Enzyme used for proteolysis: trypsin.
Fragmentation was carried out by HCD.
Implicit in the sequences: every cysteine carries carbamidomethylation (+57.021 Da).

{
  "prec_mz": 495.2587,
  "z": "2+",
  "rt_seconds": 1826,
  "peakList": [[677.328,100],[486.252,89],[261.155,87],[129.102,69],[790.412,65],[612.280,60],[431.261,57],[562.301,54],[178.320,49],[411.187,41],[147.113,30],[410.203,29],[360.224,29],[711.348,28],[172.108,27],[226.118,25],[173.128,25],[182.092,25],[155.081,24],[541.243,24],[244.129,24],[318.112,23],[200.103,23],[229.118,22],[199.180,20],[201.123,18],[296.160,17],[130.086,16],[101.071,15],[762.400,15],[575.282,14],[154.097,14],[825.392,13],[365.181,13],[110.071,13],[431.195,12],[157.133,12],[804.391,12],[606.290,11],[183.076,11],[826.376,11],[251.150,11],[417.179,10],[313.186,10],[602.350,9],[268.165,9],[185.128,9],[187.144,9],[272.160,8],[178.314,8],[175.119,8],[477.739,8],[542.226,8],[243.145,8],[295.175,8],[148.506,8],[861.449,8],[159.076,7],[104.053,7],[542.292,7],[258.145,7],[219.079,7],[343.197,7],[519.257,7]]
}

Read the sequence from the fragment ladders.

Precursor (2+) at m/z 495.2587: neutral mass 988.503 Da.

y series, reading in from the C-terminus, initial value water plus a proton (19.018):
y1 147.113: +128.095 = K
y2 261.155: +114.042 = N
y3 360.224: +99.069 = V
y4 431.261: +71.037 = A
y5 562.301: +131.040 = M
y6 677.328: +115.027 = D
y7 790.412: +113.084 = L/I
y8 861.449: +71.037 = A
From the last y ion to the intact peptide (MH+): 128.06 = Q

b ions in order from the N-terminus, measured from a proton (1.007):
b2 200.103: +199.096 = a gap consistent with A + Q
b3 313.186: +113.083 = L/I

The peptide matched here is QALDMAVNK; its mass is calculated as 988.501 Da. Caveat: nothing in these steps tells L from I.

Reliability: 0.99
Explained peaks: 101.071 -> a1, 104.053 -> imm. M, 129.102 -> y1-18, 130.086 -> y1-17, 147.113 -> y1, 157.133 -> AL-28 internal, 172.108 -> a2, 182.092 -> b2-18, 183.076 -> b2-17, 185.128 -> AL internal, 200.103 -> b2, 201.123 -> LD-28 internal, 229.118 -> LD internal, 243.145 -> y2-18, 244.129 -> y2-17, 261.155 -> y2, 295.175 -> b3-18, 296.160 -> b3-17, 313.186 -> b3, 318.112 -> DMA internal, 343.197 -> y3-17, 360.224 -> y3, 410.203 -> b4-18, 411.187 -> b4-17, 417.179 -> DMAV internal, 431.195 -> ALDM internal, 431.261 -> y4, 486.252 -> prec-18^2+, 541.243 -> b5-18, 542.226 -> b5-17, 562.301 -> y5, 612.280 -> b6-18, 677.328 -> y6, 711.348 -> b7-18, 790.412 -> y7, 825.392 -> b8-18, 826.376 -> b8-17, 861.449 -> y8